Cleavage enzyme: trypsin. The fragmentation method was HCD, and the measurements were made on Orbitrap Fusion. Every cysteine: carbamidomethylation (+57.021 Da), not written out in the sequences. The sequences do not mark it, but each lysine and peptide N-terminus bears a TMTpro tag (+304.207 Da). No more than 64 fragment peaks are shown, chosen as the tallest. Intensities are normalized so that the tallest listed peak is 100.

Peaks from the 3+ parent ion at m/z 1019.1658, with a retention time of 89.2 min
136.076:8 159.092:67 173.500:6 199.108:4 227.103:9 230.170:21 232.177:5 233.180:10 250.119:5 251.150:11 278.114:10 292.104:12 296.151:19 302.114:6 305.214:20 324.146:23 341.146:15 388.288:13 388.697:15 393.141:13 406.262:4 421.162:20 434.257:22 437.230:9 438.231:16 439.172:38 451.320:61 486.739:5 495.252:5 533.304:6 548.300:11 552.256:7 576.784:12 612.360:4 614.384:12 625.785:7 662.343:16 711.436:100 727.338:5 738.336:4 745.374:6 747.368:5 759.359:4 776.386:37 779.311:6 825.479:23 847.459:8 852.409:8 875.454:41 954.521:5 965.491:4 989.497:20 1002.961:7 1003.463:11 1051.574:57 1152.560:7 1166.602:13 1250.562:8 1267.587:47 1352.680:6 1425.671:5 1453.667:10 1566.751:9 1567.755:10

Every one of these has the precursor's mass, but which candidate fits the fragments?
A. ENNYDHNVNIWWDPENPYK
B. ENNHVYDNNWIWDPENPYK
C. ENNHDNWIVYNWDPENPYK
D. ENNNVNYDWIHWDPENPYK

The answer is D.

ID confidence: 99%
Fragment ions: 136.076 Imm-Y; 159.092 Imm-W; 199.108 PE-CO internal; 227.103 PE internal; 250.119 NY-CO internal; 251.150 IH internal; 278.114 NY internal; 296.151 HW-CO internal; 302.114 DW internal; 305.214 whole tag; 324.146 HW internal; 341.146 PEN internal; 393.141 NYD internal; 406.262 a1; 434.257 b1; 437.230 WIH internal; 439.172 HWD internal; 451.320 y1; 548.300 b2; 552.256 DWIH internal; 614.384 y2; 662.343 b3; 711.436 y3; 745.374 y9^2+; 759.359 b4-NH3; 776.386 b4; 825.479 y4; 847.459 a5; 852.409 b11^2+; 875.454 b5; 954.521 y5; 989.497 b6; 1002.961 b13^2+; 1003.463 b13^2+ 13C; 1051.574 y6; 1152.560 b7; 1166.602 y7; 1250.562 b8-NH3; 1267.587 b8; 1352.680 y8; 1425.671 a9; 1453.667 b9; 1566.751 b10; 1567.755 b10 13C